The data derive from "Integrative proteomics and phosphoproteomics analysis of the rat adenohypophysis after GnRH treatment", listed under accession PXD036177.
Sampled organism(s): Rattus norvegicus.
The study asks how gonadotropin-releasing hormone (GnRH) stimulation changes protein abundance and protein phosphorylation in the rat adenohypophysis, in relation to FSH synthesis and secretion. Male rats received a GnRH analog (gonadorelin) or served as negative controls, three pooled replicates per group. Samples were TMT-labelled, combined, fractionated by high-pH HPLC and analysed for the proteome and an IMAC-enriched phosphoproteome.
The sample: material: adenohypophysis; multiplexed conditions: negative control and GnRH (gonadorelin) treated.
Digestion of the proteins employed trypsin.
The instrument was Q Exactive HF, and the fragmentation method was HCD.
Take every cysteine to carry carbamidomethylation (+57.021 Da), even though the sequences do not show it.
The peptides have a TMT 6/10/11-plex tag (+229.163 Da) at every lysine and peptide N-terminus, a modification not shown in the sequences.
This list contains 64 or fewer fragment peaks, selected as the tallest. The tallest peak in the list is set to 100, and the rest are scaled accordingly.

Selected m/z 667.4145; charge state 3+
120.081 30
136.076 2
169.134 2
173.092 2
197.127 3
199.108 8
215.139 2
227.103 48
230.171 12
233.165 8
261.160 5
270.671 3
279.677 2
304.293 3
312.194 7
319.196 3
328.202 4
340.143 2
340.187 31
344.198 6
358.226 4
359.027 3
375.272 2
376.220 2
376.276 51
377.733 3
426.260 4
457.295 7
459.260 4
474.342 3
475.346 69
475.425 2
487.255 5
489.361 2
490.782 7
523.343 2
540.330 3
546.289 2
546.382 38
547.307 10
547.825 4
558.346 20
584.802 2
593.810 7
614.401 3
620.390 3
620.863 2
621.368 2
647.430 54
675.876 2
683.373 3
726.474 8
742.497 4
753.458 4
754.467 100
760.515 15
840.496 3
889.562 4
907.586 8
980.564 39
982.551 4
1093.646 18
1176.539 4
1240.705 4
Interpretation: QVTPVPELFLTAVK (99%)
Modifications: only the fixed ones
Calculated mass: 1999.2123 Da
Error: +4.7 ppm
Explained intensity: 83%
Bond coverage: 11 of 13
Measured neutral mass: 1999.222 Da
Peptide ends: one end was not made by the enzyme
Residues the ladder does not order: P4-V5, P6-E7
What each peak is: 120.081 (imm F) | 169.134 (internal-PV-CO) | 173.092 (internal-TA) | 197.127 (internal-PV) | 199.108 (internal-TP) | 215.139 (internal-LT) | 227.103 (internal-PE) | 230.171 (cleaved tag) | 233.165 (internal-LF-CO) | 261.160 (internal-LF) | 340.187 (internal-PEL) | 358.226 (b1) | 376.276 (y1) | 457.295 (b2) | 475.346 (y2) | 487.255 (internal-PELF) | 540.330 (b3-H2O) | 546.382 (y3) | 558.346 (b3) | 647.430 (y4) | 683.373 (internal-PVPELF) | 726.474 (a5) | 742.497 (y5-H2O) | 754.467 (b5) | 760.515 (y5) | 907.586 (y6) | 980.564 (b7) | 1093.646 (b8) | 1240.705 (b9)